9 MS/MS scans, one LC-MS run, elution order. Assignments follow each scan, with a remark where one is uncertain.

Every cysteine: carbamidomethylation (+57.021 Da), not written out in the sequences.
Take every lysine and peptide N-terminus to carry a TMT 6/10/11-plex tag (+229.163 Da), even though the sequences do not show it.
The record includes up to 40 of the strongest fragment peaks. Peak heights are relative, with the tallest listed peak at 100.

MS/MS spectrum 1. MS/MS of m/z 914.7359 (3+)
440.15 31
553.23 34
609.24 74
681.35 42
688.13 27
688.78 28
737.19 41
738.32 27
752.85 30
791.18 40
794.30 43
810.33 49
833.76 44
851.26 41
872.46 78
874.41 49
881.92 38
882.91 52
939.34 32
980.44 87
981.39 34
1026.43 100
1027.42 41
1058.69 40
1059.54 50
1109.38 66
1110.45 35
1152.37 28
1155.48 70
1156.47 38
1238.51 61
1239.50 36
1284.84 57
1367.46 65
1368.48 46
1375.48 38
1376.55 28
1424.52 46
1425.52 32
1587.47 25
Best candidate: YTDQGGEEEEGYESEEQLQHR
ID confidence: very high
Residues whose order the peaks leave open: Y1-D3, Q19-H20
Peak annotations:
* 440.15 = y3
* 553.23 = y4
* 609.24 = b3
* 681.35 = y5
* 688.78 = y11 2+
* 737.19 = b4
* 752.85 = y12 2+
* 794.30 = b5 or b12 2+
* 810.33 = y6
* 851.26 = b6
* 881.92 = y14 2+
* 939.34 = y7
* 980.44 = b7
* 981.39 = b7 iso1
* 1026.43 = y8
* 1027.42 = y8 iso1
* 1109.38 = b8
* 1110.45 = b8 iso1
* 1152.37 = b18 2+
* 1155.48 = y9
* 1156.47 = y9 iso1
* 1238.51 = b9
* 1239.50 = b9 iso1
* 1284.84 = b20 2+
* 1367.46 = b10
* 1368.48 = b10 iso1
* 1375.48 = y11
* 1376.55 = y11 iso1
* 1424.52 = b11
* 1425.52 = b11 iso1
* 1587.47 = b12

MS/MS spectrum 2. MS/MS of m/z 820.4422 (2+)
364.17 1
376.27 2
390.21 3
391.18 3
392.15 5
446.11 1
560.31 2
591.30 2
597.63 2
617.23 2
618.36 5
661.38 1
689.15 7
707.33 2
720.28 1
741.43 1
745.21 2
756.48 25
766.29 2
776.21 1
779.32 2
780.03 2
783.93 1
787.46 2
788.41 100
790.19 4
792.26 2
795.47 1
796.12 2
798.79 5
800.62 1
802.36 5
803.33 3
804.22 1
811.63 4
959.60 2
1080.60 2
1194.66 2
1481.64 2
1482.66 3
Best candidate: M(+15.99)EIQEM(+15.99)QLK
ID confidence: very low
Alternatives: M(+15.99)ELQEM(+15.99)QLK (very low); SENGEAYQRK (very low)
Peak annotations for the first candidate:
* 376.27 = y1
* 811.63 = prec-H2O 2+

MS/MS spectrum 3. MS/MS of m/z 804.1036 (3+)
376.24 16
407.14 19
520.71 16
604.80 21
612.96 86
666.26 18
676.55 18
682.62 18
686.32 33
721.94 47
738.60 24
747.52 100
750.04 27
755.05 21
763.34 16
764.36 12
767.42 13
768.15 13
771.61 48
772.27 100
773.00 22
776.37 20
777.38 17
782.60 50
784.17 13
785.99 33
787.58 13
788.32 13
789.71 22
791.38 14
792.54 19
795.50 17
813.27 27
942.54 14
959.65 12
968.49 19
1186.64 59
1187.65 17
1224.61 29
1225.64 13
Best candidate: TNAITLGSAQPGQEPGPGEK
ID confidence: high
Residues whose order the peaks leave open: T1-Q10, P11-Q13, P15-E19
Peak annotations:
* 376.24 = y1
* 407.14 = y6 2+
* 612.96 = y10 2+
* 795.50 = y6-H2O
* 813.27 = y6
* 942.54 = y7
* 959.65 = a8
* 1186.64 = b10
* 1187.65 = b10 iso1
* 1224.61 = y10
* 1225.64 = y10 iso1

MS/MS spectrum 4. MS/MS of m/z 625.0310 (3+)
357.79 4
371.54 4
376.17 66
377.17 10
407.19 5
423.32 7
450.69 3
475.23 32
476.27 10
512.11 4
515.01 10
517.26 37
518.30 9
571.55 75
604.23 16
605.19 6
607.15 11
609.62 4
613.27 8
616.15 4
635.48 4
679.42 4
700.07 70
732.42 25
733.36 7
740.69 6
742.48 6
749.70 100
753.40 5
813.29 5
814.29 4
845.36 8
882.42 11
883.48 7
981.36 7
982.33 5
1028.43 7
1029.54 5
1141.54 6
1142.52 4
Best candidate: SSIPGAASQIQEVK
ID confidence: very high
Residues whose order the peaks leave open: S1-I3, P4-A7
Peak annotations:
* 376.17 = y1
* 377.17 = y1 iso1
* 407.19 = b7 2+
* 423.32 = y5 2+
* 450.69 = b8 2+
* 475.23 = y2
* 476.27 = y2 iso1
* 515.01 = b9 2+
* 517.26 = b3
* 518.30 = b3 iso1
* 571.55 = b10 2+
* 604.23 = y3
* 605.19 = y3 iso1
* 635.48 = b11 2+
* 700.07 = b12 2+
* 732.42 = y4
* 733.36 = y4 iso1
* 749.70 = b13 2+
* 813.29 = b7
* 845.36 = y5
* 882.42 = b8-H2O
* 883.48 = b8-H2O iso1
* 1028.43 = b9
* 1029.54 = b9 iso1
* 1141.54 = b10
* 1142.52 = b10 iso1

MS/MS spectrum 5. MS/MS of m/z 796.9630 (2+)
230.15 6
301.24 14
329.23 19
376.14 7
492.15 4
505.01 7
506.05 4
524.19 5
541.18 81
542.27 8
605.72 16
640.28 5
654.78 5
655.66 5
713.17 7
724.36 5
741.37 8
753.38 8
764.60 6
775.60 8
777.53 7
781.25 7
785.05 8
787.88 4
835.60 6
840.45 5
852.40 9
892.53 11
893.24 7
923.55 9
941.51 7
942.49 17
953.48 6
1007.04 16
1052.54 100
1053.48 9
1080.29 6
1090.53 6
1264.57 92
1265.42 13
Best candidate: VPDVLVAEPPTAR
ID confidence: very high
Residues whose order the peaks leave open: P2-D3, E8-R13
Peak annotations:
* 301.24 = a1
* 329.23 = b1
* 541.18 = y5 or b3
* 640.28 = b4
* 724.36 = y7-NH3
* 741.37 = y7
* 753.38 = b5
* 787.88 = prec-H2O 2+
* 840.45 = y8
* 852.40 = b6
* 923.55 = b7
* 953.48 = y9
* 1052.54 = y10
* 1053.48 = y10 iso1
* 1264.57 = y12
* 1265.42 = y12 iso1

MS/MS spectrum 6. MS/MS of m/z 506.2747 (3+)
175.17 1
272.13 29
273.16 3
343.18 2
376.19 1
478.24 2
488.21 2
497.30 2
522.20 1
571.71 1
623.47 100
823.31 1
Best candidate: FFALDLHGDPR
ID confidence: high
Residues whose order the peaks leave open: F1-D9, P10-R11
Peak annotations:
* 272.13 = y2
* 623.47 = b9 2+

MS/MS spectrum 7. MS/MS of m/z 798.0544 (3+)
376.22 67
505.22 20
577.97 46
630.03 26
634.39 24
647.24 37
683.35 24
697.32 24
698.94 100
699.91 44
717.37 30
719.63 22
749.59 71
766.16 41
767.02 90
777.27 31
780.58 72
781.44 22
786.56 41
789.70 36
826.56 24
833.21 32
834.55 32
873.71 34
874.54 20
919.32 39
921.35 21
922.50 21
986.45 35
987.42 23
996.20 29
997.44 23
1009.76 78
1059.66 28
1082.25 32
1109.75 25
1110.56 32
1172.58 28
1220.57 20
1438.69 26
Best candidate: APWIQQEGQEYWDQQTR
ID confidence: high
Residues whose order the peaks leave open: A1-I4, Q5-E7, G8-Q9, D13-T16
Peak annotations:
* 630.03 = y5-NH3
* 634.39 = b9 2+
* 647.24 = y5
* 697.32 = b4
* 698.94 = b10 2+
* 780.58 = b11 2+
* 833.21 = y6
* 873.71 = b12 2+
* 996.20 = y7
* 1082.25 = b7
* 1109.75 = b16 2+

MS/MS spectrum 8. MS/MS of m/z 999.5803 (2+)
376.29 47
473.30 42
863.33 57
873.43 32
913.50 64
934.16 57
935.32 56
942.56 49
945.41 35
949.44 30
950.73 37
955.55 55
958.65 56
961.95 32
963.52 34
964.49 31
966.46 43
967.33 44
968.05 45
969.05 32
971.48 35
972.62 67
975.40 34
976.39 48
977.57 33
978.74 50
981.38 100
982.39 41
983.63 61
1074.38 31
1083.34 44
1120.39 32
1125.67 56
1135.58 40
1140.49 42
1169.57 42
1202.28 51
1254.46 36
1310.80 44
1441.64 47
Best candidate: LIYEDYVSILSPK
ID confidence: high
Residues whose order the peaks leave open: L1-D5, S8-S11
Peak annotations:
* 376.29 = y1
* 473.30 = y2
* 863.33 = b5
* 873.43 = y6
* 972.62 = y7
* 1125.67 = b7
* 1135.58 = y8

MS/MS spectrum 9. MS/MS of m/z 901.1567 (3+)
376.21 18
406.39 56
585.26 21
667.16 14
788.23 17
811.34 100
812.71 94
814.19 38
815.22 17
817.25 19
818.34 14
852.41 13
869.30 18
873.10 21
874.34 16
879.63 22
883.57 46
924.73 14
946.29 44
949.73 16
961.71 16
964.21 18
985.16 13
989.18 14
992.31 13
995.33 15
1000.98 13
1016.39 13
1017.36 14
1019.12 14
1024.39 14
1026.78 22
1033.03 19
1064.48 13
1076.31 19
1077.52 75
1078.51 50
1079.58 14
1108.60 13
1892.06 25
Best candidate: EDPFVFIPEDDPLFPPIQK
ID confidence: high
Residues whose order the peaks leave open: E1-F4, P8-D11, P12-F14, P15-Q18
Peak annotations:
* 376.21 = y1
* 406.39 = y5 2+
* 585.26 = y8 2+
* 811.34 = y5
* 812.71 = y12 2+
* 817.25 = b5
* 869.30 = y13 2+
* 946.29 = b14 2+ or b6-H2O
* 964.21 = b6
* 992.31 = y15 2+
* 1077.52 = b7
* 1078.51 = b7 iso1

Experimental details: Sampled organism(s): Sus scrofa domesticus. Conditions of this sample: material: lung tissue; tmt mix: control and hydrogen sulfide inhalation lung samples; fraction: fraction 4. Proteolytic enzyme: trypsin. Instrument = Orbitrap Fusion Lumos; fragmentation = CID. MS2 resolution: low (0.5 m/z tolerance).